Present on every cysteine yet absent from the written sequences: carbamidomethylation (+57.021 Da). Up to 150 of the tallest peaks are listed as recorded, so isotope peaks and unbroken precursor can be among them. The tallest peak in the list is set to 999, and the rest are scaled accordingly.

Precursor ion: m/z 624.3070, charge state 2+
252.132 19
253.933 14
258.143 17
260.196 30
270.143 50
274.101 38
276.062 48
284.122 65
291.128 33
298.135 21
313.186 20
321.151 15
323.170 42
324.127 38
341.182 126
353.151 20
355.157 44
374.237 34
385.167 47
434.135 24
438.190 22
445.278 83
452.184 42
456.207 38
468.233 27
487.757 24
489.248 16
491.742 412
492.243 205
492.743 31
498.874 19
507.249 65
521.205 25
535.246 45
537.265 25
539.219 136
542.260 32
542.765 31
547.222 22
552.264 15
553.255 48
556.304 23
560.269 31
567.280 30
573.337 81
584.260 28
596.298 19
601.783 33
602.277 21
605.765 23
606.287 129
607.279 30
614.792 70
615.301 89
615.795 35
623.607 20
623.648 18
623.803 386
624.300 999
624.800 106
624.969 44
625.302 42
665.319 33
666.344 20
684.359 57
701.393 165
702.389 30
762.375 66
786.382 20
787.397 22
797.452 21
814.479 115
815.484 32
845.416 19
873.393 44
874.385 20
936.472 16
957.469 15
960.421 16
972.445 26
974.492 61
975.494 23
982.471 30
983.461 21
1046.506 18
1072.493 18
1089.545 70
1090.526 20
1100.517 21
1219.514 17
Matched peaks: 260.196 -> y(2), 374.237 -> y(3), 445.278 -> y(4), 573.337 -> y(5), 701.393 -> y(6), 814.479 -> y(7), 974.492 -> y(8), 487.757 -> y(8)²⁺, 1089.545 -> y(9), 274.101 -> b(3), 434.135 -> b(4), 547.222 -> b(5), 874.385 -> b(8), 556.304 -> y(5)-NH3, 684.359 -> y(6)-NH3, 797.452 -> y(7)-NH3, 957.469 -> y(8)-NH3, 1072.493 -> y(9)-NH3, 615.301 -> p-H2O²⁺, 815.484 -> y(7) isotope, 975.494 -> y(8) isotope
Call: SAN[+0.9840]CLQQANIK
Est. probability: 0.99
Formula: C50H86N16O19S; Monoisotopic mass: 1246.5976 Da; Precursor error: +1.5 ppm; Matched intensity: 19%; Backbone bonds with an ion: 8 of 10; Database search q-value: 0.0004; Source protein: DNA-directed RNA polymerase subunit alpha (rpoA, Q1D748); Protein positions: 272-282; Taxon: Myxococcus xanthus; Observed mass: 1246.599 Da; Residues the ladder does not order: S1-A2, I10-K11

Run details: Biological source: Myxococcus xanthus DK 1622. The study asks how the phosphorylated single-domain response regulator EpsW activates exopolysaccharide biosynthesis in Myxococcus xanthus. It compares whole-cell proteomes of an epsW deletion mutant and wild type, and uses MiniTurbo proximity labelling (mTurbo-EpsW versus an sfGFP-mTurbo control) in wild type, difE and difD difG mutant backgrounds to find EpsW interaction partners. Recorded for this sample: strain: DK1622 background; material: cells. Protease: trypsin. Measured on Orbitrap Exploris 480 (HCD).